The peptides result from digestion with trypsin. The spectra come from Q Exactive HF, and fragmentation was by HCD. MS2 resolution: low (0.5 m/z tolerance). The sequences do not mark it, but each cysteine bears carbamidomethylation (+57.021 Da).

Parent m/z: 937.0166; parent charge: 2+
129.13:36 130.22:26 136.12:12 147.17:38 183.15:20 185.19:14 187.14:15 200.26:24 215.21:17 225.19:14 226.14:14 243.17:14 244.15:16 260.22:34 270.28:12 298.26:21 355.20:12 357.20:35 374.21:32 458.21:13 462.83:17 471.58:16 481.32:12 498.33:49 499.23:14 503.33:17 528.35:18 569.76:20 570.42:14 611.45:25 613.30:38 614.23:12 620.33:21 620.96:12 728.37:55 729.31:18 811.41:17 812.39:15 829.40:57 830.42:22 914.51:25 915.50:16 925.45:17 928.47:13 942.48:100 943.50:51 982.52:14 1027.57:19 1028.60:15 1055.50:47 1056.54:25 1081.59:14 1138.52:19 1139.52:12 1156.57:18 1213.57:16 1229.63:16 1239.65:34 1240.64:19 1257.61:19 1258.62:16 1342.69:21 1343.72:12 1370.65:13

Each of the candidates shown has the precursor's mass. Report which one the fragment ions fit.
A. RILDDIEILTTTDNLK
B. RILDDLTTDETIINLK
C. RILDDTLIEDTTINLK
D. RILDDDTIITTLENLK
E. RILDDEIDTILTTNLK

Candidate D, RILDDDTIITTLENLK.

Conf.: almost certain
Peak assignments: 129.13 -> a1, 147.17 -> y1, 243.17 -> y2-NH3, 260.22 -> y2, 270.28 -> b2, 355.20 -> a3, 357.20 -> y3-NH3, 374.21 -> y3, 481.32 -> b4-NH3, 498.33 -> b4, 499.23 -> b4+i, 503.33 -> y4, 528.35 -> b9^2, 613.30 -> b5, 614.23 -> b5+i, 728.37 -> b6, 729.31 -> b6+i, 811.41 -> b7-H2O, 829.40 -> b7, 830.42 -> b7+i, 914.51 -> y8-NH3 or a8, 925.45 -> b8-NH3, 942.48 -> b8, 943.50 -> b8+i, 1027.57 -> y9-NH3 or a9, 1055.50 -> b9, 1056.54 -> b9+i, 1138.52 -> b10-H2O, 1139.52 -> b10-H2O+i, 1156.57 -> b10, 1229.63 -> a11, 1239.65 -> b11-H2O, 1257.61 -> b11, 1258.62 -> b11+i, 1370.65 -> b12